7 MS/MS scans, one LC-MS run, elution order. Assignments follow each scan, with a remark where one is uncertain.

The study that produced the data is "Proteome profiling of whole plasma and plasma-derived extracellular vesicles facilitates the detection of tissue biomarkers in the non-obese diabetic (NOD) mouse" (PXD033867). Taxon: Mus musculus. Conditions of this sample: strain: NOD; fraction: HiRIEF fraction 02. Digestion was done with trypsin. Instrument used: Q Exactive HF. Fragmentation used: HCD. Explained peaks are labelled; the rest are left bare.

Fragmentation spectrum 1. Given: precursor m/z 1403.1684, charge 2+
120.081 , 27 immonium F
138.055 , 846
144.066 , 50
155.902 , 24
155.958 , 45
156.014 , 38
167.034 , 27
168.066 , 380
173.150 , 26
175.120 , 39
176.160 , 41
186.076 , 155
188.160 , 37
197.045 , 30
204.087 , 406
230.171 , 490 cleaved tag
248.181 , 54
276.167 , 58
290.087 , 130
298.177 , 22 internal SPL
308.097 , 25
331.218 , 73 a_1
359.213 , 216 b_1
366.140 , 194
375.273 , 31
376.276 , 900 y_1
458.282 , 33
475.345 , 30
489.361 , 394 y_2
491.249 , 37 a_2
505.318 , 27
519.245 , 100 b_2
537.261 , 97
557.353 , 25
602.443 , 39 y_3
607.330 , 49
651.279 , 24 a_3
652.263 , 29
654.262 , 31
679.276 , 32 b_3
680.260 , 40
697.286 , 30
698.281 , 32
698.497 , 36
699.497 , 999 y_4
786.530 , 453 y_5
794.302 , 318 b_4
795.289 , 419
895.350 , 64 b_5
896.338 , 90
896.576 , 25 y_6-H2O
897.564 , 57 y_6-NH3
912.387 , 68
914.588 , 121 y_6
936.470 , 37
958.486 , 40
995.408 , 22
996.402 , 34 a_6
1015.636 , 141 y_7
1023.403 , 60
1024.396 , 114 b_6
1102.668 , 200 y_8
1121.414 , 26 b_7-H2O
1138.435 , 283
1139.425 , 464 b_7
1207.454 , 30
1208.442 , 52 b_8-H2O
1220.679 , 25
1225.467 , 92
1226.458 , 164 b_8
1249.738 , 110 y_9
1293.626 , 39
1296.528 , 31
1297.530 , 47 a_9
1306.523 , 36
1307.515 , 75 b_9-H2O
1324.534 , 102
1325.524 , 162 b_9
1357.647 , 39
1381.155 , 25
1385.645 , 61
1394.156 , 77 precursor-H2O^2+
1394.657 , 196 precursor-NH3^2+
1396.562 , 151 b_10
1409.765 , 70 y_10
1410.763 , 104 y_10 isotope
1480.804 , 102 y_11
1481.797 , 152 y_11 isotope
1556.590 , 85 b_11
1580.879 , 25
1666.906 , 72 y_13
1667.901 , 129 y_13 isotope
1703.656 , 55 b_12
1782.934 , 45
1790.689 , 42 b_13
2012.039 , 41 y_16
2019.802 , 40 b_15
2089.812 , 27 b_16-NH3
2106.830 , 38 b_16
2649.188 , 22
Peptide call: [TMT6plex]-EC[Carbamidomethyl]C[Carbamidomethyl]DTQ[Deamidated]DSVAC[Carbamidomethyl]FSTQSPLLK[TMT6plex], 45%

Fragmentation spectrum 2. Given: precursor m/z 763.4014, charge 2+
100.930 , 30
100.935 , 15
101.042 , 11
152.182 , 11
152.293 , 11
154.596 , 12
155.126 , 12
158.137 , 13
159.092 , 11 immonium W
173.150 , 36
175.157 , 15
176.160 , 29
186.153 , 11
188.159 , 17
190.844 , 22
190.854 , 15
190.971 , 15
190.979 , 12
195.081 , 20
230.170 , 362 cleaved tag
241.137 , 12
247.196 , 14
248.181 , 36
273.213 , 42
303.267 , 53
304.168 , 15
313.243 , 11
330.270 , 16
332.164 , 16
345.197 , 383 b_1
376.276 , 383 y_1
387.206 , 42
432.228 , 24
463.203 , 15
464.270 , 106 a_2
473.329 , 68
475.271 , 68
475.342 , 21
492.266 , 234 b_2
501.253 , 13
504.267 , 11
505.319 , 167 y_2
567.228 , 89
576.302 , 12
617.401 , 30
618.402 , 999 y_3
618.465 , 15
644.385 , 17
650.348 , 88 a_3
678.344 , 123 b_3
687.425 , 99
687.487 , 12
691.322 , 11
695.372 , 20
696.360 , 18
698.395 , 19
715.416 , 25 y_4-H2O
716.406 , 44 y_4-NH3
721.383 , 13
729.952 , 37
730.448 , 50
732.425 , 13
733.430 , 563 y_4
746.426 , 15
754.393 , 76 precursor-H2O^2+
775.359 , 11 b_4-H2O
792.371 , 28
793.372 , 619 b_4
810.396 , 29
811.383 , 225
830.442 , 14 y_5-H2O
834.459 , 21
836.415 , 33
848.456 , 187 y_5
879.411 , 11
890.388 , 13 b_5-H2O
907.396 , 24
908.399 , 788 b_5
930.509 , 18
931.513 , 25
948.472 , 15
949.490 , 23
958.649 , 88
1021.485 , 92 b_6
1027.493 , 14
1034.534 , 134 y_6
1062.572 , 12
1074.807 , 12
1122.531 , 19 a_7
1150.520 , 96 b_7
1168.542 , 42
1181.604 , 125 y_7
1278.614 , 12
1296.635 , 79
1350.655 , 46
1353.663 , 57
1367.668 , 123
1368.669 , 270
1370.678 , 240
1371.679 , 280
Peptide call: [TMT6plex]-DFWDN[Deamidated]LEK[TMT6plex], 99%

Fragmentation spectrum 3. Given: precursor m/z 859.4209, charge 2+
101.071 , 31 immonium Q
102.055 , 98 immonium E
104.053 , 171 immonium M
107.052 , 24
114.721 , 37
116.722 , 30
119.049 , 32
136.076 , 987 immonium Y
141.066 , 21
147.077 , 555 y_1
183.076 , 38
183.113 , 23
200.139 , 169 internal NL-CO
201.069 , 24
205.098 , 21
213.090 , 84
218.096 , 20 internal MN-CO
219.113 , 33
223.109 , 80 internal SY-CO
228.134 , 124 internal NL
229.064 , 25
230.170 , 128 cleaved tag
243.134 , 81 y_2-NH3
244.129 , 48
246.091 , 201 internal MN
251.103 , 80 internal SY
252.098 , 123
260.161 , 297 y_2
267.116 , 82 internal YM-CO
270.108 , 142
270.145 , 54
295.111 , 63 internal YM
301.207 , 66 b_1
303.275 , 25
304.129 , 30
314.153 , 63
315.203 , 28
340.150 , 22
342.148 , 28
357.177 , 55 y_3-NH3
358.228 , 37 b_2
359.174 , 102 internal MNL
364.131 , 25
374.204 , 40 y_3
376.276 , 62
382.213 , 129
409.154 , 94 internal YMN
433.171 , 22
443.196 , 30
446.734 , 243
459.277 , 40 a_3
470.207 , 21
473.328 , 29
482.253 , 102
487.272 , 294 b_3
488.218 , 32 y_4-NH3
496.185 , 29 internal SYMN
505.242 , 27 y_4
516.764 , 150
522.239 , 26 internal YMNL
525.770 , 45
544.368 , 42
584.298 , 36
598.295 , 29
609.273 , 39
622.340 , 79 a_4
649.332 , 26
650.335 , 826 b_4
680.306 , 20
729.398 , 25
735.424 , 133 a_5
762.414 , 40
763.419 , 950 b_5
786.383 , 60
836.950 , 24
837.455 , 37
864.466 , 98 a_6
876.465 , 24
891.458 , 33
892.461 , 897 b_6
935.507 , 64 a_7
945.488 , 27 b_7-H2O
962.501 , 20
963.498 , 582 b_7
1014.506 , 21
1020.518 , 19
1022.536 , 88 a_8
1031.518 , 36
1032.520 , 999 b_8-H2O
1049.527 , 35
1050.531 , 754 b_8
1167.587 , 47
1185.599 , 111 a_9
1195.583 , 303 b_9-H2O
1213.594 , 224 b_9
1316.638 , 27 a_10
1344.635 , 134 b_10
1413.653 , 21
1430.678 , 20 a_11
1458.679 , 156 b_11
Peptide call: [TMT6plex]-AGEYIEASYMNLQ, 99%

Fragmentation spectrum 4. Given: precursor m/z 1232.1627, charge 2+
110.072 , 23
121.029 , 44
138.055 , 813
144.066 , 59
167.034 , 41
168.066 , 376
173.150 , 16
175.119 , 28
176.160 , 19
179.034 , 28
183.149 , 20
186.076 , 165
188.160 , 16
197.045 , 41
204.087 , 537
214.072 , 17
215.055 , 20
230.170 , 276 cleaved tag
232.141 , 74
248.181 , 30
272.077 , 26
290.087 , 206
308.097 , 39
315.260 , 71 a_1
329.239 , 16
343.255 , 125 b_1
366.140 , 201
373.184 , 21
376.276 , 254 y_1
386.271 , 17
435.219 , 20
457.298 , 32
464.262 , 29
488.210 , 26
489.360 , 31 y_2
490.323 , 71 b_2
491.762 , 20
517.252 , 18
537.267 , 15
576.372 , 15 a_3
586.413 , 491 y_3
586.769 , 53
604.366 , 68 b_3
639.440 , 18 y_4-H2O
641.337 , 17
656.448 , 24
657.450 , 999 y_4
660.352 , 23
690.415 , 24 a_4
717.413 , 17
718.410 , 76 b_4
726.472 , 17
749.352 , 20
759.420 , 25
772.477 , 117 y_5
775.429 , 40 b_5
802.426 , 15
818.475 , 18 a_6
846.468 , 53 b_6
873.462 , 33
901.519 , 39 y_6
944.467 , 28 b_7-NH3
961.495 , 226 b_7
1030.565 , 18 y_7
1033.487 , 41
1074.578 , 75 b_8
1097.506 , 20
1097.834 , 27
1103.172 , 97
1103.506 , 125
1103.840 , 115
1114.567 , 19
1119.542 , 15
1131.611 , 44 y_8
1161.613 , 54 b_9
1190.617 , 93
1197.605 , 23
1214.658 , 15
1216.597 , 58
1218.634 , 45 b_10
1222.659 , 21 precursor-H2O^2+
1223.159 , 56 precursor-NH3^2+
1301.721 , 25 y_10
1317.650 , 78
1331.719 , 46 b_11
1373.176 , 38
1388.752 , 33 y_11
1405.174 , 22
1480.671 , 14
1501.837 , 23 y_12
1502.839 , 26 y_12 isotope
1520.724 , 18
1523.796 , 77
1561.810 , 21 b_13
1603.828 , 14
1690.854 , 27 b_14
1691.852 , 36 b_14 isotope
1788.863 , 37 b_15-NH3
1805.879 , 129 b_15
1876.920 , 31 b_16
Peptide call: [TMT6plex]-IFNNGADLSGITEEN[Deamidated]APLK[TMT6plex] picked at isotope +1, 90%

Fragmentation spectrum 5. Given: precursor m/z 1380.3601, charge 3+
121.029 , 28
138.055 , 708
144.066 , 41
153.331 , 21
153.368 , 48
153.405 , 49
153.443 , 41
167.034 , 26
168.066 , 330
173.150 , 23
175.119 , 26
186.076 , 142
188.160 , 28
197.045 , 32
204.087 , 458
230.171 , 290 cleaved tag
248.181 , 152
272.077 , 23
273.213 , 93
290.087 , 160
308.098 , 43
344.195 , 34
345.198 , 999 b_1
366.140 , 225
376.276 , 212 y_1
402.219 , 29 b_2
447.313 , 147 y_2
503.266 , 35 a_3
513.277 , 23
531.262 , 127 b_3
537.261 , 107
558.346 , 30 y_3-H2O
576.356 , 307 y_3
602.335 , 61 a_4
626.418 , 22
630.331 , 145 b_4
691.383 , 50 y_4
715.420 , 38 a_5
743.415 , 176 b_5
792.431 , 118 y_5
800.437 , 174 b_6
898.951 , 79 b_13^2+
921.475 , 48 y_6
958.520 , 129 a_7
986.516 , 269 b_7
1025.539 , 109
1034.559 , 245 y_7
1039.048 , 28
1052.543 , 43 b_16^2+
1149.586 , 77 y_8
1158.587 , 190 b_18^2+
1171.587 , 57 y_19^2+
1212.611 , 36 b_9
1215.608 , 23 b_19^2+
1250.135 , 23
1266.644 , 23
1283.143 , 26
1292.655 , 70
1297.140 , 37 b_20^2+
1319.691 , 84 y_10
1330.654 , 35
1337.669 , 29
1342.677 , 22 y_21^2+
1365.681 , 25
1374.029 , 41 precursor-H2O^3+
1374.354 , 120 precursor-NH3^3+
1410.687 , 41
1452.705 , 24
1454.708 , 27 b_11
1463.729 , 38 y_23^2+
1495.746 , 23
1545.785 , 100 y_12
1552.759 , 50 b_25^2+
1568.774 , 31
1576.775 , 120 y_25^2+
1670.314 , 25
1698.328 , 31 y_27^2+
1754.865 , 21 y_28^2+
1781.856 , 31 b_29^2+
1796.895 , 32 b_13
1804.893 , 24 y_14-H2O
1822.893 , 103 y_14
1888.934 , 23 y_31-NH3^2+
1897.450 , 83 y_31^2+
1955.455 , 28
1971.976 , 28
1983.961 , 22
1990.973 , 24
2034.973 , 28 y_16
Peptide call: [TMT6plex]-N[Deamidated]GEVLGWPENQWRPPLPDNYPEGIDLETDEAK[TMT6plex] picked at isotope +1, 90%

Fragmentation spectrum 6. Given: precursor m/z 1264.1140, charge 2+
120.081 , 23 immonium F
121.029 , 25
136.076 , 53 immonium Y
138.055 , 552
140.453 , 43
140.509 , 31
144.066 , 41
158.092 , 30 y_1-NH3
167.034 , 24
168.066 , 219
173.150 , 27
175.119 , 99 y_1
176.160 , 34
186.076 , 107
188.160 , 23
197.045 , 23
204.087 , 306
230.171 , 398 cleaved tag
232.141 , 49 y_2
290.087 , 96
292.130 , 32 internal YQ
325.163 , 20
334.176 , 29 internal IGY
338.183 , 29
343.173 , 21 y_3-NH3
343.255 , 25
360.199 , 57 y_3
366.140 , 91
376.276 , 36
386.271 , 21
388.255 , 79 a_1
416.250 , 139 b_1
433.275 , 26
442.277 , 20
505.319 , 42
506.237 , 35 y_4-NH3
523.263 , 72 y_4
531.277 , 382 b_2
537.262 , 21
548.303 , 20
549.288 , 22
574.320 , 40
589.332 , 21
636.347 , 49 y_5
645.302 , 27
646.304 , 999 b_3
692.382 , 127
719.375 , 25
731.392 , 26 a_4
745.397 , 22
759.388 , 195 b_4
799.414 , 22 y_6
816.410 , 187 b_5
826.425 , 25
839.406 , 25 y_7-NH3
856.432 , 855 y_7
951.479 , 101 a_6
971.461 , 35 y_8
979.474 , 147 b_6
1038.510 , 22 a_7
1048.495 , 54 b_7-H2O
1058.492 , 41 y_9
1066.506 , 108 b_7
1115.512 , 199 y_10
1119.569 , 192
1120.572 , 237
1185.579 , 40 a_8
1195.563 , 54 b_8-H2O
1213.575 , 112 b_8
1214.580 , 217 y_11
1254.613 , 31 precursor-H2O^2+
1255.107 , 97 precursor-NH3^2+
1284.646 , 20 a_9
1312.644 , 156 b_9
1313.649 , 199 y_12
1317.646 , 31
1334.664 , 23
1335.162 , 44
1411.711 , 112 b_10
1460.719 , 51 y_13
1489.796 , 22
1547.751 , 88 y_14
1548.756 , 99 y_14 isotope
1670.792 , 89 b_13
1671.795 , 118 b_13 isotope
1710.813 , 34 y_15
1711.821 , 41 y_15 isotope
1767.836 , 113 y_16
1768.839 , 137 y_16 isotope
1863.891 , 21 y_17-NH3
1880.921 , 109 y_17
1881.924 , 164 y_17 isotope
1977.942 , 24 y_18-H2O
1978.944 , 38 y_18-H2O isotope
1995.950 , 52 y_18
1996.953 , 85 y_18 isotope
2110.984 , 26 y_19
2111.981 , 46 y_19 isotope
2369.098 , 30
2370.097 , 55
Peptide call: [TMT6plex]-WDDIGYSFVVGSDGYLYQGR picked at isotope +1, 90%

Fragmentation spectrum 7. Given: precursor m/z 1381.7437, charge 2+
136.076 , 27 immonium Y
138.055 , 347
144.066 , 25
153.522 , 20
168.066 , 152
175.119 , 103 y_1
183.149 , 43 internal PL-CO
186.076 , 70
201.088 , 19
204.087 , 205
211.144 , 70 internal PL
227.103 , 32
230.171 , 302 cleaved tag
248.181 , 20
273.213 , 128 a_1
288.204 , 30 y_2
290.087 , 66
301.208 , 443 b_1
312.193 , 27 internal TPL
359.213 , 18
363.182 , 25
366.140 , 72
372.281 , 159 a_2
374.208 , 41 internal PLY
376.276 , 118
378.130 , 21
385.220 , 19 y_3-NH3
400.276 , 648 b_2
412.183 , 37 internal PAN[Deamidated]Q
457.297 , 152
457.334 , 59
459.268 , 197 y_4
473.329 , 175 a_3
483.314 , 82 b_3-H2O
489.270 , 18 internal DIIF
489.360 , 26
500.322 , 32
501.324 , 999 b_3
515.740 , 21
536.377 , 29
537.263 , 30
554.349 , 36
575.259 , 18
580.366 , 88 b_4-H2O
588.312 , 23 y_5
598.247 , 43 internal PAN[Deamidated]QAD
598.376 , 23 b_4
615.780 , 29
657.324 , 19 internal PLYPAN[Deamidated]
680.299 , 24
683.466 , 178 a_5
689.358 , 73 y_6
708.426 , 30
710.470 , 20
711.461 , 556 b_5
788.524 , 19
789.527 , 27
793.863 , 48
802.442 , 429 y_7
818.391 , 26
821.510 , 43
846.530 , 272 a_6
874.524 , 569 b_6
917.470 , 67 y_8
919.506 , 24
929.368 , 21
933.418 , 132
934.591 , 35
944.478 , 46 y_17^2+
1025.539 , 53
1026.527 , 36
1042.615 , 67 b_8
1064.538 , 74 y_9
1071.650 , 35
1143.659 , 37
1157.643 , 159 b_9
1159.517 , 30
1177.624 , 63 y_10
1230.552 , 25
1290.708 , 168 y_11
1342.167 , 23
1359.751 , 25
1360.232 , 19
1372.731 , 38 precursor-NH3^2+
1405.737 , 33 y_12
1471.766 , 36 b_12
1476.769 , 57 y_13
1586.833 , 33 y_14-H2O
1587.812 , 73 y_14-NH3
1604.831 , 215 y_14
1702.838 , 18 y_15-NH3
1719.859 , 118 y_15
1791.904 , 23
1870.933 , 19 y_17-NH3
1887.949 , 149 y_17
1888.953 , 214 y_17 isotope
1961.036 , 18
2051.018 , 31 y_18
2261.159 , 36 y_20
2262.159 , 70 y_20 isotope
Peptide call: [TMT6plex]-AVTPLYPAN[Deamidated]QADIIFDITEGNLR picked at isotope +1, 90%